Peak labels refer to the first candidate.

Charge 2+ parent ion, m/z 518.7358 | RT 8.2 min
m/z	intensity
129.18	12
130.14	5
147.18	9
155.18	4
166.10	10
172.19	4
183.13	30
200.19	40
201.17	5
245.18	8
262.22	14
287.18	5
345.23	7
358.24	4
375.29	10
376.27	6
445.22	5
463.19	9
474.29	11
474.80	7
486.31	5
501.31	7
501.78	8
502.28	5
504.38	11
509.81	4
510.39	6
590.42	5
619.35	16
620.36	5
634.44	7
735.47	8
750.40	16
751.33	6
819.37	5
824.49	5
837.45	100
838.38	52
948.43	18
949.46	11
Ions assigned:
147.18  y1
262.22  y2
375.29  y3
504.38  y4
619.35  y5
750.40  y6
837.45  y7
200.19  b2
287.18  b3
129.18  y1-H2O
245.18  y2-NH3
358.24  y3-NH3
486.31  y4-H2O
819.37  y7-H2O
948.43  y8-NH3
474.29  y8-H2O(2+)
183.13  b2-NH3
172.19  a2
509.81  p-H2O(2+)
620.36  y5 M+1
751.33  y6 M+1
838.38  y7 M+1
949.46  y8-NH3 M+1
Top hit: AQSMDELDK (almost certain, 99%)
Mods: none; Molecular formula: C41H69N11O18S; Cleavages seen: 7 of 8; Residues whose order the peaks leave open: A1-Q2

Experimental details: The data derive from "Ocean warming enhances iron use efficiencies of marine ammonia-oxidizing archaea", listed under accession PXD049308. Material from Nitrosopumilus maritimus SCM1 was analysed. Recorded for this sample: strain: SCM1; material: whole cells; medium: trace metal clean medium with 1 mM ammonia. The enzyme used for digestion was trypsin. The instrument was Orbitrap Fusion. Fragments were measured at unit resolution, so match them within 0.5 m/z.